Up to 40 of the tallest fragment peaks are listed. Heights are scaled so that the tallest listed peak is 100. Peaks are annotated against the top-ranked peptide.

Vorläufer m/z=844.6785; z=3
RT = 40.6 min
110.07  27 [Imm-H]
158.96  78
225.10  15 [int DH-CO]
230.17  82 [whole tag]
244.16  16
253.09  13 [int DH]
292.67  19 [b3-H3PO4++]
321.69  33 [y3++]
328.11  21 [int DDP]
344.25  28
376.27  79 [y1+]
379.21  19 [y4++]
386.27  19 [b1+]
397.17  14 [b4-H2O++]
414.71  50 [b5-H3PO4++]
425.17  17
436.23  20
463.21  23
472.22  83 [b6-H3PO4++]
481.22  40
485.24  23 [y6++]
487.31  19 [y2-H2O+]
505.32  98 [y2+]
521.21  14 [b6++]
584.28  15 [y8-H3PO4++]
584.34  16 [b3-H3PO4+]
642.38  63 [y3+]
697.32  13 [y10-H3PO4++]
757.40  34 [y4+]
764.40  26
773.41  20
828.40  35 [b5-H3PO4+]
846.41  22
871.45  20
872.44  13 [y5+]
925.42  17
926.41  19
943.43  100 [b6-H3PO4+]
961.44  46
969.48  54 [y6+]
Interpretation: [+229.1629]-RES[+79.9663]EDDPES[+79.9663]EPDDHEK[+229.1629] (prob. 99%)
Modified residues: a TMT 6/10/11-plex tag on the N-terminus, phosphorylation on S3, phosphorylation on S9 and a TMT 6/10/11-plex tag on K16
Calculated mass: 2531.0144 Da
Error: -0.3 ppm
Intensity explained: 71%
Cleavages seen: 8 of 15
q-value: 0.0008
Order not shown by the fragments: E2-D6, P7-E10

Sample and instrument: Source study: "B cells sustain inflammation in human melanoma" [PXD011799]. The analysed material came from Homo sapiens. Conditions of this sample: material: EBV-immortalized B cells (peripheral blood and tumor-associated); extract: TiO2 phosphopeptide enrichment; fraction: 9. Protease for the digest: trypsin. Acquisition details: instrument Orbitrap Fusion Lumos, fragmentation HCD.